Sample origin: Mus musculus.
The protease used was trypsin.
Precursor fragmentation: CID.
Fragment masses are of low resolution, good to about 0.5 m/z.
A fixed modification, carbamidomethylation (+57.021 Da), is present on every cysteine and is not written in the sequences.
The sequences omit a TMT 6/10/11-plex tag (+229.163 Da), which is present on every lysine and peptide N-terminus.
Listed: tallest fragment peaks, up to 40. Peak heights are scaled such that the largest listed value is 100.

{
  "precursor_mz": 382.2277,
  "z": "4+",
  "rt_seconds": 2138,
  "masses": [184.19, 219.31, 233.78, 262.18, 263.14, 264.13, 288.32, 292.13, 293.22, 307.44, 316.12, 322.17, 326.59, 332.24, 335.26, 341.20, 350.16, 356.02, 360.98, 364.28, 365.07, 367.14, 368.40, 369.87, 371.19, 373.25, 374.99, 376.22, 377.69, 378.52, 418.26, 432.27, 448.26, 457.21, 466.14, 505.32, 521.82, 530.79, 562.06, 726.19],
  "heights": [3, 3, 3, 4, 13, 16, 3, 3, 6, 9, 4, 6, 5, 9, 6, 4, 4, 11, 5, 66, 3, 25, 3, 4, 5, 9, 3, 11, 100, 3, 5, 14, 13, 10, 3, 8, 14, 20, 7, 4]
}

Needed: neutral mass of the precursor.
Subtract 1.00728 from the m/z and multiply the result by 4: 1524.882 Da.

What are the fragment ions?
376.22 = y1, 505.32 = y2, 332.24 = y4++, 457.21 = y6++, 530.79 = y7++, 367.14 = b1, 184.19 = b1++, 466.14 = b2, 307.44 = b3++, 432.27 = b5++, 521.82 = y7-H2O++, 448.26 = b2-H2O or y6-H2O++, 377.69 = p-H2O++++

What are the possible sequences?
* HVFIHTGEK (99%)

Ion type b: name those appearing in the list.
b1, b2, b3 and b5.